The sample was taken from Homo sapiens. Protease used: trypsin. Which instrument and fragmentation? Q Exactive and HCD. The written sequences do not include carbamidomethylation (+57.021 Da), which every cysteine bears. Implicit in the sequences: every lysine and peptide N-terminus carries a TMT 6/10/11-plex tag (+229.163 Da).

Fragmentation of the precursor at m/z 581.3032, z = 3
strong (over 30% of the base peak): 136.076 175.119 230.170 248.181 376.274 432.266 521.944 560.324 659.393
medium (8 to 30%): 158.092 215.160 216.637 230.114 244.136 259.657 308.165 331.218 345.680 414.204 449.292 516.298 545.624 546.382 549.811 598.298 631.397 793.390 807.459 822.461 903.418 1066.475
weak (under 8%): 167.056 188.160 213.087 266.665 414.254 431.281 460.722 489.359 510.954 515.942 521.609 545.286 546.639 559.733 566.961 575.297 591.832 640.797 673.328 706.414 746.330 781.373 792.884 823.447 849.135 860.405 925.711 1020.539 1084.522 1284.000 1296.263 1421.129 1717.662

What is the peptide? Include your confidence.
TTQVYTEEETRR (0.99)

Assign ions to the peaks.
175.119 -> y1, 216.637 -> y3^2, 345.680 -> y5^2, 460.722 -> y7^2, 331.218 -> b1, 432.266 -> b2, 560.324 -> b3, 659.393 -> b4, 822.461 -> b5, 158.092 -> y1-NH3, 673.328 -> y5-NH3, 903.418 -> y7-NH3, 1066.475 -> y8-NH3, 414.254 -> b2-H2O, 631.397 -> a4, 575.297 -> p-H2O^3, 230.114 -> internal TQ, 136.076 -> immonium Y, 230.170 -> whole tag

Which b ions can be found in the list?
b1, b2, b3, b4 and b5.

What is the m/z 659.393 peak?
You are looking at b4 at m/z 659.393, which corresponds to the first 4 residues (TTQV), charge 1+.

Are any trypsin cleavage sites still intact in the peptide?
The enzyme failed to cut after R11, giving a count of 1.